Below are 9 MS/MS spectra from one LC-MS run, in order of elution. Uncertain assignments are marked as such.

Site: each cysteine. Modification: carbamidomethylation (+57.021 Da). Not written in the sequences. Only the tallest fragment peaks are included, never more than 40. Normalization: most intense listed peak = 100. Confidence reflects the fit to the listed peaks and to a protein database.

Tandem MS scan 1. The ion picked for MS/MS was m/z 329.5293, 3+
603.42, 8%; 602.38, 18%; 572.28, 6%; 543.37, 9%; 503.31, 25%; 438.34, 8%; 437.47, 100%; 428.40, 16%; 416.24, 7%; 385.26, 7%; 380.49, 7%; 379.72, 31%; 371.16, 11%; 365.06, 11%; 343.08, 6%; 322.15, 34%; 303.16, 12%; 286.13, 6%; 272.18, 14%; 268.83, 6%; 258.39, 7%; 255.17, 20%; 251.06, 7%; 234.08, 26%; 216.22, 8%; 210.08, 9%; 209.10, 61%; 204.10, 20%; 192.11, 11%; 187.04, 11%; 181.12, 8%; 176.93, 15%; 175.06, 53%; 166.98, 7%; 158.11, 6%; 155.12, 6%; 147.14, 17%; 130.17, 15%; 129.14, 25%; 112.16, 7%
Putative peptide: IDRVSLQR (very strong)
Assignments:
603.42, 8% y5 13C; 602.38, 18% y5; 572.28, 6% ?; 543.37, 9% ?; 503.31, 25% y4; 438.34, 8% ?; 437.47, 100% y7(2+); 428.40, 16% y7-H2O(2+); 416.24, 7% y3; 385.26, 7% b3; 380.49, 7% ?; 379.72, 31% y6(2+); 371.16, 11% ?; 365.06, 11% ?; 343.08, 6% ?; 322.15, 34% ?; 303.16, 12% y2; 286.13, 6% ?; 272.18, 14% ?; 268.83, 6% ?; 258.39, 7% ?; 255.17, 20% ?; 251.06, 7% ?; 234.08, 26% ?; 216.22, 8% ?; 210.08, 9% ?; 209.10, 61% y3(2+); 204.10, 20% ?; 192.11, 11% ?; 187.04, 11% ?; 181.12, 8% ?; 176.93, 15% ?; 175.06, 53% y1; 166.98, 7% ?; 158.11, 6% y1-NH3; 155.12, 6% ?; 147.14, 17% ?; 130.17, 15% ?; 129.14, 25% ?; 112.16, 7% ?

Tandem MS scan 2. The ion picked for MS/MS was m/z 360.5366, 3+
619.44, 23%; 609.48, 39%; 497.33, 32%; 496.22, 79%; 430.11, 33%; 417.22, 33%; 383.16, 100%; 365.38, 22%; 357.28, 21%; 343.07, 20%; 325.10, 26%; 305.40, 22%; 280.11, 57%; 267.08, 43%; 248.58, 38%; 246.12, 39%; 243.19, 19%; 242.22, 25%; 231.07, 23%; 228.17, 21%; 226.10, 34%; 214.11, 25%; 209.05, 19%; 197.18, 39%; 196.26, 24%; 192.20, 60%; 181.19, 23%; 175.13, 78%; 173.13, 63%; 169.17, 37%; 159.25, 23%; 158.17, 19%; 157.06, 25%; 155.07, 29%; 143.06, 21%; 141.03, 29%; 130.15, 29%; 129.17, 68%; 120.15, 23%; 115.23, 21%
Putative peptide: ENVQILHAR (strong)
Assignments:
619.44, 23% ?; 609.48, 39% y5; 497.33, 32% y4 13C; 496.22, 79% y4; 430.11, 33% ?; 417.22, 33% ?; 383.16, 100% y3; 365.38, 22% ?; 357.28, 21% ?; 343.07, 20% b3; 325.10, 26% b3-H2O; 305.40, 22% y5(2+); 280.11, 57% ?; 267.08, 43% ?; 248.58, 38% y4(2+); 246.12, 39% y2; 243.19, 19% ?; 242.22, 25% ?; 231.07, 23% ?; 228.17, 21% ?; 226.10, 34% b2-H2O; 214.11, 25% ?; 209.05, 19% ?; 197.18, 39% ?; 196.26, 24% ?; 192.20, 60% y3(2+); 181.19, 23% ?; 175.13, 78% y1; 173.13, 63% ?; 169.17, 37% ?; 159.25, 23% ?; 158.17, 19% ?; 157.06, 25% y1-H2O; 155.07, 29% ?; 143.06, 21% ?; 141.03, 29% ?; 130.15, 29% ?; 129.17, 68% ?; 120.15, 23% ?; 115.23, 21% ?

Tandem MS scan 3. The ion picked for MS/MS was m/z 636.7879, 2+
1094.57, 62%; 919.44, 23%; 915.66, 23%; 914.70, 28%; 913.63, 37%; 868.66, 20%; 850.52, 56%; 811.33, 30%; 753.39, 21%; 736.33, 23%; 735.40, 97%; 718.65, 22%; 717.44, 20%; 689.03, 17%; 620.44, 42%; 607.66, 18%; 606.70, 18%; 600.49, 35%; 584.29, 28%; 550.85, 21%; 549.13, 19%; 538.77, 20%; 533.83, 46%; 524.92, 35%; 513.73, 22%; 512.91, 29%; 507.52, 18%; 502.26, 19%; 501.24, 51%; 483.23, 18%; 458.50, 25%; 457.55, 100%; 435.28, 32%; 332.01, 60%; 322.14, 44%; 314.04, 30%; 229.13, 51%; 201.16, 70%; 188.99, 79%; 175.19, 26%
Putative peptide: none found

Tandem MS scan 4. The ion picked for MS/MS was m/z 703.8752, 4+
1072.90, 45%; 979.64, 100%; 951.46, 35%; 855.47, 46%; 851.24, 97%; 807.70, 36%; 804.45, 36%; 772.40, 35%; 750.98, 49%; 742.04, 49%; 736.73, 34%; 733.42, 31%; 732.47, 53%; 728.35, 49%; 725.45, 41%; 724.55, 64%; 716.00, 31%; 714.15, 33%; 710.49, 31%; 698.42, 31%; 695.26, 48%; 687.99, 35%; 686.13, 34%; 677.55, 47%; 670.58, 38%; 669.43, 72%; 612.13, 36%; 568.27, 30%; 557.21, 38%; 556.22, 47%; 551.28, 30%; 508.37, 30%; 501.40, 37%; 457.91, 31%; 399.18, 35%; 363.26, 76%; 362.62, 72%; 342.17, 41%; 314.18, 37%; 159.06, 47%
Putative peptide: not identified

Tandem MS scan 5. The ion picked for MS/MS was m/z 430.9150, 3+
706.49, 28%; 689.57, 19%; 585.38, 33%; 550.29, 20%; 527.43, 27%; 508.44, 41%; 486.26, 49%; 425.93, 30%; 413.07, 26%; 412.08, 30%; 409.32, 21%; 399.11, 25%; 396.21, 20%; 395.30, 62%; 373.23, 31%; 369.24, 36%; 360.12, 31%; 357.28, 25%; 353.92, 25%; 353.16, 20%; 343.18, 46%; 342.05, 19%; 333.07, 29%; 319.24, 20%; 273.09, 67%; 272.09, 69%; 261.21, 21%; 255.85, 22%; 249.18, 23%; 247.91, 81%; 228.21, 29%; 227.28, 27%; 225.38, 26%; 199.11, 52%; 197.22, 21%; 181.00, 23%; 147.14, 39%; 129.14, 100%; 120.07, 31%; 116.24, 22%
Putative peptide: VKELDPTIFTK (very strong)
Assignments:
706.49, 28% y6; 689.57, 19% ?; 585.38, 33% b5; 550.29, 20% ?; 527.43, 27% ?; 508.44, 41% y4; 486.26, 49% ?; 425.93, 30% ?; 413.07, 26% ?; 412.08, 30% ?; 409.32, 21% ?; 399.11, 25% ?; 396.21, 20% y3 13C; 395.30, 62% y3; 373.23, 31% ?; 369.24, 36% ?; 360.12, 31% ?; 357.28, 25% b3; 353.92, 25% y6(2+); 353.16, 20% ?; 343.18, 46% ?; 342.05, 19% b6(2+); 333.07, 29% ?; 319.24, 20% ?; 273.09, 67% ?; 272.09, 69% ?; 261.21, 21% ?; 255.85, 22% ?; 249.18, 23% ?; 247.91, 81% ?; 228.21, 29% b2; 227.28, 27% ?; 225.38, 26% ?; 199.11, 52% ?; 197.22, 21% ?; 181.00, 23% ?; 147.14, 39% y1; 129.14, 100% y1-H2O; 120.07, 31% Imm-F; 116.24, 22% ?

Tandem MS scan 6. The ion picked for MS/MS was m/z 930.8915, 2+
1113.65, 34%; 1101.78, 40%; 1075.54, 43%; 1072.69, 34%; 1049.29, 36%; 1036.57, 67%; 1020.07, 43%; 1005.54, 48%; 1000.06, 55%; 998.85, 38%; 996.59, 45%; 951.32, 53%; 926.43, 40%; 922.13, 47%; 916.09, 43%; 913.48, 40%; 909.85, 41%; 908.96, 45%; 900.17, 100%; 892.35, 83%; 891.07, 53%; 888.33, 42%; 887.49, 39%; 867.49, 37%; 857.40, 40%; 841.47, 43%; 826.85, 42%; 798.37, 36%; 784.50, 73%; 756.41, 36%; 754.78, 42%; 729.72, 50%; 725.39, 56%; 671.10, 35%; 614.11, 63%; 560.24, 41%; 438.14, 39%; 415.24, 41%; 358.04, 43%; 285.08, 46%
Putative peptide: no confident match

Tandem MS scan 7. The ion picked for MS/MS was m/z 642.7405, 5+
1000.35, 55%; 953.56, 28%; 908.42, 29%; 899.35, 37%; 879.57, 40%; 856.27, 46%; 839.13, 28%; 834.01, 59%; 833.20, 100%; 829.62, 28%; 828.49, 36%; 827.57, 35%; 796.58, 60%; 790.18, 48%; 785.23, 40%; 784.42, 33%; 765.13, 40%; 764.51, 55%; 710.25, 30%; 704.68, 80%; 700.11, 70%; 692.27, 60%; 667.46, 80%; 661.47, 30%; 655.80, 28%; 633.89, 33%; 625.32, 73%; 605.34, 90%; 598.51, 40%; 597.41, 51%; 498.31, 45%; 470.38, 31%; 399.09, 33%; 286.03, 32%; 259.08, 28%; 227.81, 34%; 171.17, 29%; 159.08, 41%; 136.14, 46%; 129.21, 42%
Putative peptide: LGLDVVVQEEEWGTGAKPEKIEEALRADK (strong)
Assignments:
1000.35, 55% y18(2+); 953.56, 28% b9; 908.42, 29% ?; 899.35, 37% ?; 879.57, 40% ?; 856.27, 46% ?; 839.13, 28% y22(3+); 834.01, 59% ?; 833.20, 100% ?; 829.62, 28% ?; 828.49, 36% ?; 827.57, 35% ?; 796.58, 60% ?; 790.18, 48% ?; 785.23, 40% ?; 784.42, 33% ?; 765.13, 40% ?; 764.51, 55% ?; 710.25, 30% y19(3+); 704.68, 80% ?; 700.11, 70% ?; 692.27, 60% ?; 667.46, 80% ?; 661.47, 30% ?; 655.80, 28% ?; 633.89, 33% ?; 625.32, 73% ?; 605.34, 90% y17(3+); 598.51, 40% ?; 597.41, 51% b6; 498.31, 45% b5; 470.38, 31% ?; 399.09, 33% b4; 286.03, 32% ?; 259.08, 28% ?; 227.81, 34% ?; 171.17, 29% b2; 159.08, 41% Imm-W; 136.14, 46% ?; 129.21, 42% ?

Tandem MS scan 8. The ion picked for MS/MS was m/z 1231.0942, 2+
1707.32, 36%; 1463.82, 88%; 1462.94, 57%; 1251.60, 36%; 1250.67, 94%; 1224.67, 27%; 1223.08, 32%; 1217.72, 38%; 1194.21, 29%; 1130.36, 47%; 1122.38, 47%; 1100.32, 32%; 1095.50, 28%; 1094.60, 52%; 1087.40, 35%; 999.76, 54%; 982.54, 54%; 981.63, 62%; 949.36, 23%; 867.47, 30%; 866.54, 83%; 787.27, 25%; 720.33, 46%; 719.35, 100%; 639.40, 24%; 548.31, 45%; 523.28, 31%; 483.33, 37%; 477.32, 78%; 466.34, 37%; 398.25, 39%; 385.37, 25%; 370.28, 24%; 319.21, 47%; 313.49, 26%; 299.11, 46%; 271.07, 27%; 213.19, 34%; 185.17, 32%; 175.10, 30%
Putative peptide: no peptide assigned

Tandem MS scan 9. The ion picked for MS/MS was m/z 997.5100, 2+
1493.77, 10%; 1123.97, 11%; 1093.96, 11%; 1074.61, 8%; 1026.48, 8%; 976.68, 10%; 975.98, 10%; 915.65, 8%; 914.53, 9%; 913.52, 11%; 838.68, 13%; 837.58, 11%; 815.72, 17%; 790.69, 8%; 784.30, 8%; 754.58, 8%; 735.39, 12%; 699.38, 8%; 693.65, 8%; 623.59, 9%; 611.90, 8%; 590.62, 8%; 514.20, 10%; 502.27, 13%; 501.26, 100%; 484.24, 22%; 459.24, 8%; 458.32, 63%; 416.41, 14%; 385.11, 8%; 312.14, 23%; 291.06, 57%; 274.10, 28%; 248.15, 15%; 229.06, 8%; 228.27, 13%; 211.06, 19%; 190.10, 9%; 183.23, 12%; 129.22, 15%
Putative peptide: unassigned

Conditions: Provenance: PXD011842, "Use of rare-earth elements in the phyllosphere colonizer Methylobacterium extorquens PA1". The sample was taken from Methylorubrum extorquens PA1. Protein cleavage by trypsin. Peptides were fragmented with HCD and the spectra were recorded on Orbitrap Fusion. Fragment masses are of low resolution, good to about 0.5 m/z.